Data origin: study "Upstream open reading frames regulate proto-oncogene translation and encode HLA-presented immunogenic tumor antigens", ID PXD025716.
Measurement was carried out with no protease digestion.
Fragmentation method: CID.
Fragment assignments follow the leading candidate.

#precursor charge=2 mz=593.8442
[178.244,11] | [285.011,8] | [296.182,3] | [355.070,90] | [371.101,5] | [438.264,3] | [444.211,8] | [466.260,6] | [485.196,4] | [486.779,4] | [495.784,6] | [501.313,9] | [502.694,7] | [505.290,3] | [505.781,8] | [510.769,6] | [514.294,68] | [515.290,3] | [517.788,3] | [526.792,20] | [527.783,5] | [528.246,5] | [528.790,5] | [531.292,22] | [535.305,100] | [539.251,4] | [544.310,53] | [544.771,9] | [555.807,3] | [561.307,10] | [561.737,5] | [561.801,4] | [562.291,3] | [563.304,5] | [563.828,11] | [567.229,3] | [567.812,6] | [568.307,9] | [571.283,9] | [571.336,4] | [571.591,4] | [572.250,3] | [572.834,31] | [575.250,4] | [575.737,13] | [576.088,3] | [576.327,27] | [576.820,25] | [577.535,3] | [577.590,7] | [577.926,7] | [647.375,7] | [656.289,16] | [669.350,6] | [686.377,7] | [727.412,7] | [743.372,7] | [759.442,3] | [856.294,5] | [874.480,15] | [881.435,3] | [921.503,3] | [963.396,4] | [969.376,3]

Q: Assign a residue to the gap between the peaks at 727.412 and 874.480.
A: gap=147.068; residue=phenylalanine (F); residue mass=147.068

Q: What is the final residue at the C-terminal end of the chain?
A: Valine (V).

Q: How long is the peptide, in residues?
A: Residue count: 9.

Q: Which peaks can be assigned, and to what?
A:
mz,ion
535.305,b8++
526.792,b8-NH3++
874.480,y7
501.313,y4
686.377,b5
727.412,y6
669.350,b5-NH3
296.182,b2-NH3

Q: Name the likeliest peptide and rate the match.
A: RRFPEQVRV
Reliability: confident, 98%

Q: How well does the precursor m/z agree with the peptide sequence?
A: Theoretical m/z = 593.8438, thus error = +0.7 ppm.